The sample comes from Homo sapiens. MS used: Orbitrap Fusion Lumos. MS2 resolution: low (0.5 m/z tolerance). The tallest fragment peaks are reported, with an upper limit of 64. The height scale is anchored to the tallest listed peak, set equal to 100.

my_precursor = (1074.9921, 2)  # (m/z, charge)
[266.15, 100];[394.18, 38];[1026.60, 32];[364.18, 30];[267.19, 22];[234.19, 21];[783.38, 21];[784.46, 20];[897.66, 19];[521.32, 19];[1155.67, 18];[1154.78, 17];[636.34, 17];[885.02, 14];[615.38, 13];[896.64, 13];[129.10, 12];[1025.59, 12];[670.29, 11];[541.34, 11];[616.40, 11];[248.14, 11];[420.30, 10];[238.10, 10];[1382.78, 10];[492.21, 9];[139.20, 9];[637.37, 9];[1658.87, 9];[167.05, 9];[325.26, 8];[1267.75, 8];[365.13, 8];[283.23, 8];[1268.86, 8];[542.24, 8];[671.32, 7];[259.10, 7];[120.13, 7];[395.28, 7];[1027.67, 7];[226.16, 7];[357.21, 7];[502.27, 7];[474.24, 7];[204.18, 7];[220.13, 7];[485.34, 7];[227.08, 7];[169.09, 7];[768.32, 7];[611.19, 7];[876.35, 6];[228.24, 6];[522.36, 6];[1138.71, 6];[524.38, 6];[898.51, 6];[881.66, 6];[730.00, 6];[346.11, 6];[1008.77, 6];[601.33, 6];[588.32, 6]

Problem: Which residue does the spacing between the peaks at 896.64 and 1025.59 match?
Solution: A difference of 128.95 is observed; it matches glutamate (E), residue mass 129.04.

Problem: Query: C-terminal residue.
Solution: Residue: lysine (K).

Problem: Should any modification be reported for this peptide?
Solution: Modified: yes (phosphorylation on S1).

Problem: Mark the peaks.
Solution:
234.19  y2 +SK
420.30  y4 +SV
521.32  y5 +T
636.34  y6 +D
783.38  y7 +F
896.64  y8 +I
1025.59  y9 +E
1154.78  y10 +E
1267.75  y11 +L
364.18  b3 +S(ph)PV
492.21  b4 +Q
768.32  b6 +FE
129.10  y1-H2O
167.05  b2-H3PO4
266.15  b3-H3PO4
346.11  b3-H2O
394.18  b4-H3PO4
474.24  b4-H2O
541.34  b5-H3PO4
670.29  b6-H3PO4
1155.67  b10-H3PO4
611.19  a5
120.13  imm F
365.13  b3 isotope
395.28  b4-H3PO4 isotope
522.36  y5 isotope
637.37  y6 isotope
1268.86  y11 isotope

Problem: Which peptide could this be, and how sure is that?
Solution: {"S(ph)PVQFENLEEIFDTSVSK": "99%"}

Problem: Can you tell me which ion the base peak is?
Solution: m/z 266.15, ion b3-H3PO4, the first 3 residues (SPV), charge 1+ after loss of phosphoric acid.

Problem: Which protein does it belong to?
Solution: Dystonin (DST, Q03001), residues 2919 to 2936.